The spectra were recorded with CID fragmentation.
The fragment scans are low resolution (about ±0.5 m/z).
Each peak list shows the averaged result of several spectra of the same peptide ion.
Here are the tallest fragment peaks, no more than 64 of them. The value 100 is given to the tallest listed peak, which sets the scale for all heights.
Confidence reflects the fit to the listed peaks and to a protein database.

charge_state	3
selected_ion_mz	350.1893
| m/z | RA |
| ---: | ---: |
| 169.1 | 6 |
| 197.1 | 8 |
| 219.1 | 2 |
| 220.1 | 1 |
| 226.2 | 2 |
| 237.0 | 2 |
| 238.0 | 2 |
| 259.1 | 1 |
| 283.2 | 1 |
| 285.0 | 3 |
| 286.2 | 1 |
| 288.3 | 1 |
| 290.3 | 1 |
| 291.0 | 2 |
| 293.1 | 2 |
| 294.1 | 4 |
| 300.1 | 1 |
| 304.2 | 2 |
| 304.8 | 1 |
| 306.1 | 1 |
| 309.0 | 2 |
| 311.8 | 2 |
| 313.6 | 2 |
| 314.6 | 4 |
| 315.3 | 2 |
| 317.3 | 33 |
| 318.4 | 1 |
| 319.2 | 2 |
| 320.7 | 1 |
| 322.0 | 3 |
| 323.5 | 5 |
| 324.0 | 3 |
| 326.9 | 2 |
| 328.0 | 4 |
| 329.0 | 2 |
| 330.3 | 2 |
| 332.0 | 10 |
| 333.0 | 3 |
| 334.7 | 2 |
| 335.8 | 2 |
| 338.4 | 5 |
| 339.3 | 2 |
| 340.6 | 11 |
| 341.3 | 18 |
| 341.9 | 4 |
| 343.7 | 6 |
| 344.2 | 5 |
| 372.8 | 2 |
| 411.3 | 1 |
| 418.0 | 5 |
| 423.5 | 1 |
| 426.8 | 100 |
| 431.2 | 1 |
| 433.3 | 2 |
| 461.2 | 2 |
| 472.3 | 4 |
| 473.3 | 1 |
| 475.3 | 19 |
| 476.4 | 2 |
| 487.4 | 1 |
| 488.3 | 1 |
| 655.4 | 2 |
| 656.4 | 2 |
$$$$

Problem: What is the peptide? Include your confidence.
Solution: VPPVTNHER
How sure: 95%

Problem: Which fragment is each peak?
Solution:
169.1,a2
197.1,b2 or b4 2+
294.1,b3
304.2,y2
317.3,y8 3+
426.8,y7 2+
475.3,y8 2+

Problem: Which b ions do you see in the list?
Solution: b3.

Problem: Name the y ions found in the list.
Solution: y2, y7 and y8.

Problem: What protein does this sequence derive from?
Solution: Carbamoyl phosphate synthase arginine-specific small chain (arg5, O60060), residues 20 to 28.